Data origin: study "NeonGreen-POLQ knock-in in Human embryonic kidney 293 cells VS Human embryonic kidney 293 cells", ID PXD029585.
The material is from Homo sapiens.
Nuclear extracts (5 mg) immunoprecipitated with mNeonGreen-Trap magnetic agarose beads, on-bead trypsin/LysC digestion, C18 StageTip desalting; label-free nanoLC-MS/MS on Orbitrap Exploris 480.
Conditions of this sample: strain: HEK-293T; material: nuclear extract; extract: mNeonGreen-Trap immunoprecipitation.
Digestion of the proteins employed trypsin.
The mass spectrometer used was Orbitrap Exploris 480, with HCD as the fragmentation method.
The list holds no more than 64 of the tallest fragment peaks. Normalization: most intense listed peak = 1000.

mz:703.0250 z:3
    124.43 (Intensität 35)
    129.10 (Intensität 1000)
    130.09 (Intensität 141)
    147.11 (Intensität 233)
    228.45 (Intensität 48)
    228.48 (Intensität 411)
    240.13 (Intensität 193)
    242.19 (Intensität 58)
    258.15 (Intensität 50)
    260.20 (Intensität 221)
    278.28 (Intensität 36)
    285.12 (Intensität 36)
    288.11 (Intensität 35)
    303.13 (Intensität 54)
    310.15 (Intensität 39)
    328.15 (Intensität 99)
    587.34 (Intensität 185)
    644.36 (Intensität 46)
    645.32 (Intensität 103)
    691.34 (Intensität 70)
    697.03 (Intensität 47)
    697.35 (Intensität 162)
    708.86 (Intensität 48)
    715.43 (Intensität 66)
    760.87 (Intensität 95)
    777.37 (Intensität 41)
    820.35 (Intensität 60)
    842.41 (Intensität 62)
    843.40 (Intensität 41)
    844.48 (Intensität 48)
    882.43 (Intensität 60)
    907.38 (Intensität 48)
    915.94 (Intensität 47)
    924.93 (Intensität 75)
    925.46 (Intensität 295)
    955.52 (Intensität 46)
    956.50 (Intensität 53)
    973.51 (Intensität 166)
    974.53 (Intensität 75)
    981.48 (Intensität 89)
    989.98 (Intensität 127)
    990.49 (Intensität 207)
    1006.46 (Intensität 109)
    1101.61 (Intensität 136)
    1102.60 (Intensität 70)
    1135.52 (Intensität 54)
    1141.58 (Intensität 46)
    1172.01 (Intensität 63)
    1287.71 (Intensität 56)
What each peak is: 147.11 y1, 260.20 y2, 587.34 y5, 715.43 y6, 844.48 y7, 973.51 y8, 1101.61 y9, 1287.71 y11, 644.36 y11^2, 925.46 y16^2, 989.98 y17^2, 258.15 b2, 820.35 b7, 907.38 b8, 1006.46 b9, 760.87 b13^2, 129.10 y1-H2O, 130.09 y1-NH3, 242.19 y2-H2O, 955.52 y8-H2O, 956.50 y8-NH3, 981.48 y17-NH3^2, 240.13 b2-H2O, 328.15 b3-NH3, 697.03 p-H2O^3, 697.35 p-NH3^3, 303.13 SSQ internal, 990.49 y17^2 isotope
Candidates:
1. KESSQMESVKEEKPTEIK - 0.99
Modified residues: none; Elemental formula: C88H151N23O34S; Share of listed intensity explained: 73%; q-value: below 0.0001; Protein: N-acetyltransferase ESCO1 (ESCO1, Q5FWF5); Protein's organism: Homo sapiens